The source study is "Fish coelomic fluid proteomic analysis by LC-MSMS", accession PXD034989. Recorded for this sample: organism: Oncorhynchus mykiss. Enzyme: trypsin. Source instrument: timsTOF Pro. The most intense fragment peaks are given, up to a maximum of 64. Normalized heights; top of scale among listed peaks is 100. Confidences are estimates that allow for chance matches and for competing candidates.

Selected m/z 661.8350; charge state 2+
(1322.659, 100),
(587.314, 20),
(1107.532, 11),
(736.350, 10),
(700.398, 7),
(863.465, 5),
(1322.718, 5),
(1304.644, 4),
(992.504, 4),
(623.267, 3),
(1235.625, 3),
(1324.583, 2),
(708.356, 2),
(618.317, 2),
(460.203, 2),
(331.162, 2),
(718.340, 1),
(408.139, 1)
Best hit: SKDEYLPGNTAK - 99%
Calculated monoisotopic mass: 1321.6514 Da | Precursor error: +3.1 ppm | Share of listed intensity explained: 94% | Bonds covered: 6 of 11 | Measured neutral mass: 1321.655 Da | Order taken from the database: P7-K12
Interpreted peaks:
m/z 331.162: b3
m/z 408.139: int(DEY)
m/z 460.203: b4
m/z 587.314: y6
m/z 618.317: y11^2+
m/z 623.267: b5
m/z 700.398: y7
m/z 708.356: a6
m/z 718.340: b6-H2O
m/z 736.350: b6
m/z 863.465: y8
m/z 992.504: y9
m/z 1107.532: y10
m/z 1235.625: y11
m/z 1322.659: prec